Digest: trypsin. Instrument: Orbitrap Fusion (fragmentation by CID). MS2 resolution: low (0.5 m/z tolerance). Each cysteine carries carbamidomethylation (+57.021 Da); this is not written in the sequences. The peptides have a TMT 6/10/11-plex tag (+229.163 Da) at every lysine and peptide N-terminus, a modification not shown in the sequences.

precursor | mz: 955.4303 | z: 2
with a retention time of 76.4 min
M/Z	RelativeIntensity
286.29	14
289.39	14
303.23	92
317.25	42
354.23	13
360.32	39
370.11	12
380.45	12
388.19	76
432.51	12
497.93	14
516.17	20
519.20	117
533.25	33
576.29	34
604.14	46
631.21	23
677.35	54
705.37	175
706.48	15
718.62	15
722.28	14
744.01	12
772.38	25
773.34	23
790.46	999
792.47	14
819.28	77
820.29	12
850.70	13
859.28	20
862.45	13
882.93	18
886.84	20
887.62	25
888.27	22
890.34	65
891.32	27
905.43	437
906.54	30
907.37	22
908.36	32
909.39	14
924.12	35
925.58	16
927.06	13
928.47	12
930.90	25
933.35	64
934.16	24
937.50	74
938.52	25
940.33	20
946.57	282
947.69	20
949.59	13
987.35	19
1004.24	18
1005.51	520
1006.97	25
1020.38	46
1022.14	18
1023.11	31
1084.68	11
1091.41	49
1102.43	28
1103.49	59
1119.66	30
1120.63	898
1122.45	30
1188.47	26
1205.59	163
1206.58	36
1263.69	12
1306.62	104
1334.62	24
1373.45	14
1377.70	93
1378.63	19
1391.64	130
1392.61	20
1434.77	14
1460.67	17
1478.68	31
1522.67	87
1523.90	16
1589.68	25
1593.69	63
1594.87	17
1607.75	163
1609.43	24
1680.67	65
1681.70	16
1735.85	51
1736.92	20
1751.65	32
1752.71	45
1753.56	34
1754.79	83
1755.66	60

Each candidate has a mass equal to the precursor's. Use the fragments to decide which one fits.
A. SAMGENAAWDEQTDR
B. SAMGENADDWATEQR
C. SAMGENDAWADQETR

B: SAMGENADDWATEQR.

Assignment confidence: 0.99
Peak annotations: 303.23 is y2, 317.25 is b1, 360.32 is a2, 388.19 is b2, 519.20 is b3, 533.25 is y4, 576.29 is b4, 677.35 is a5, 705.37 is b5, 706.48 is b5 M+1, 772.38 is y6-H2O, 790.46 is y6, 890.34 is b7, 891.32 is b7 M+1, 905.43 is y7, 906.54 is y7 M+1, 946.57 is precursor-H2O++, 1005.51 is b8, 1102.43 is b9-H2O, 1103.49 is b9-NH3, 1120.63 is b9, 1188.47 is y10-NH3, 1205.59 is y10, 1206.58 is y10 M+1, 1306.62 is b10, 1334.62 is y11, 1377.70 is b11, 1378.63 is b11 M+1, 1391.64 is y12, 1392.61 is y12 M+1, 1478.68 is b12, 1522.67 is y13, 1589.68 is b13-H2O, 1593.69 is y14, 1594.87 is y14 M+1, 1607.75 is b13, 1735.85 is b14, 1736.92 is b14 M+1